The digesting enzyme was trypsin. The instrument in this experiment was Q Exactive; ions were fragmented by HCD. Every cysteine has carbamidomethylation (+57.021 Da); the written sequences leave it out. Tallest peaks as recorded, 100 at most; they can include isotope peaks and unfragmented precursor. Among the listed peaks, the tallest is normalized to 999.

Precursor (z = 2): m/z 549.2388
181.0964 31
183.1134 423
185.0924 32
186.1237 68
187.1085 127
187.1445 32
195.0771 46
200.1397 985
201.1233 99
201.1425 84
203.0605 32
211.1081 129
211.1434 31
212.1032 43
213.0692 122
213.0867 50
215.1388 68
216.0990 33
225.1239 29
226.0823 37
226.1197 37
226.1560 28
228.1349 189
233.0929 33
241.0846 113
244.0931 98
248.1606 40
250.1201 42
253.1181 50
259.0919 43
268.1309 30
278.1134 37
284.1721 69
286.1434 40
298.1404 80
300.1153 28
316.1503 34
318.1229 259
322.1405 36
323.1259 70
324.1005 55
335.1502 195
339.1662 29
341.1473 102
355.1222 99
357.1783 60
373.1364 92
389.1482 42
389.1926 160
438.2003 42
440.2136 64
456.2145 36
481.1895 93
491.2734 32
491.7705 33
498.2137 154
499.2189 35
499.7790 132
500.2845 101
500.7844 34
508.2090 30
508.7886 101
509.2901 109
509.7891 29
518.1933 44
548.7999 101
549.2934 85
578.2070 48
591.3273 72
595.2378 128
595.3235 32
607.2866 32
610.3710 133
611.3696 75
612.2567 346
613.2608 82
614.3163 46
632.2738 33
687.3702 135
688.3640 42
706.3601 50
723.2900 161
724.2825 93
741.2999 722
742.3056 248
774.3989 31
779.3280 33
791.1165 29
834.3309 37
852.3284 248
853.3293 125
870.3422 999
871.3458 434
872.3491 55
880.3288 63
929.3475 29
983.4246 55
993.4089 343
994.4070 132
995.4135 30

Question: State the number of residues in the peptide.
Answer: 8 amino acid residues.

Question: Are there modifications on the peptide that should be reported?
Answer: None.

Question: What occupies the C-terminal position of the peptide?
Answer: Arginine, R.

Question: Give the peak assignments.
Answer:
- 200.14: a2
- 201.14: a2 isotope
- 211.11: b2-NH3
- 216.10: internal EN-CO
- 226.08: internal EN-H2O
- 228.13: b2
- 241.08: internal EE-H2O
- 244.09: internal EN
- 250.12: internal NY-CO
- 259.09: internal EE
- 278.11: internal NY
- 318.12: y2-NH3
- 324.10: internal YC
- 335.15: y2
- 339.17: b3-H2O
- 357.18: b3
- 373.14: internal EEN
- 481.19: y3-NH3
- 498.21: y3
- 499.22: y3 isotope
- 612.26: y4
- 613.26: y4 isotope
- 723.29: y5-H2O
- 741.30: y5
- 742.31: y5 isotope
- 852.33: y6-H2O
- 853.33: y6-H2O isotope
- 870.34: y6
- 871.35: y6 isotope
- 872.35: y6 2nd isotope
- 983.42: y7

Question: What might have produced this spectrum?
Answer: NLEENYCR (confidence 99%)

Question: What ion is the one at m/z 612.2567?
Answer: It is y4 at m/z 612.2567: the last 4 residues (NYCR), charge 1+.

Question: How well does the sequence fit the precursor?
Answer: Taking 549.2377 as the calculated m/z, the error equals +2.1 ppm.

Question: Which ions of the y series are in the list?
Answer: y2, y3, y4, y5, y6 and y7.

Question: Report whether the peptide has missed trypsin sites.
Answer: It has none.